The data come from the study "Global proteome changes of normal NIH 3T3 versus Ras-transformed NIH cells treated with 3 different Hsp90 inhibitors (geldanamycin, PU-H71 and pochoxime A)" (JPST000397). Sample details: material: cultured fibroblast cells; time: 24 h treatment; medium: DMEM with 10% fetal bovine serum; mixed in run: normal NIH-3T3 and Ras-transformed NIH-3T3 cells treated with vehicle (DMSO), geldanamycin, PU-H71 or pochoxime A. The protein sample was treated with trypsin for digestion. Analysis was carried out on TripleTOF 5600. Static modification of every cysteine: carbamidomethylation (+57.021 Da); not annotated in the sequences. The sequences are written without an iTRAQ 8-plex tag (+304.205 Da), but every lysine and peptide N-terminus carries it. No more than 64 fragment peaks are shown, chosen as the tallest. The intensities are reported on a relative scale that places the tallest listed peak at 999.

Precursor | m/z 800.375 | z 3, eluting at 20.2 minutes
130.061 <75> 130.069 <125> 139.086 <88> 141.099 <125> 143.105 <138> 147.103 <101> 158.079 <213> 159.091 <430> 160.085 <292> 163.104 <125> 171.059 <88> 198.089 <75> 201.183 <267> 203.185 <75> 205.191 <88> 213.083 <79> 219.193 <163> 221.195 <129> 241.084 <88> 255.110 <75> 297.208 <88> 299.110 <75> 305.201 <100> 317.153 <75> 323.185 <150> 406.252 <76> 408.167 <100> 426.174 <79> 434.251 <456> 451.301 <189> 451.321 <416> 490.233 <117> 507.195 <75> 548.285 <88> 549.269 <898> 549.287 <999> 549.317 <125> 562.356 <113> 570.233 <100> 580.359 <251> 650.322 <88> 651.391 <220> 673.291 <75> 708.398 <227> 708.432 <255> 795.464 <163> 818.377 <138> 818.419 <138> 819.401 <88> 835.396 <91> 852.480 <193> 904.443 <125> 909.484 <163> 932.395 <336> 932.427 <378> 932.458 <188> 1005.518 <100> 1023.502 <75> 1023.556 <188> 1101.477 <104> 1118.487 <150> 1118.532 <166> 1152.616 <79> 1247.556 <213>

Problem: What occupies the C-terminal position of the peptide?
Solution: K, that is, lysine.

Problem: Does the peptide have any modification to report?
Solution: Negative.

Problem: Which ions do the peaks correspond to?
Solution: 451.321 (y1 +K), 580.359 (y2 +E), 651.391 (y3 +A), 708.432 (y4 +G), 795.464 (y5 +S), 852.480 (y6 +G), 909.484 (y7 +G), 1023.556 (y9 +GG), 434.251 (b1 +E), 549.287 (b2 +D), 818.377 (b5 +PGD), 932.427 (b6 +N), 1118.487 (b7 +W), 1247.556 (b8 +E), 562.356 (y2-H2O), 1005.518 (y9-H2O), 1101.477 (b7-NH3), 570.233 (internal-PGDNW), 159.091 (imm. W)

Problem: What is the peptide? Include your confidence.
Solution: EDPGDNWEEGGGGSGAEK
P(correct): 99%

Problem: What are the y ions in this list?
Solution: y1, y2, y3, y4, y5, y6, y7 and y9.

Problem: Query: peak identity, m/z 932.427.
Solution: The peak at m/z 932.427 is the ion b6, which here means the first 6 residues (EDPGDN), charge 1+.

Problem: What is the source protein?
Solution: Protein CDV3 (Cdv3, Q4VAA2), residues 142 to 159.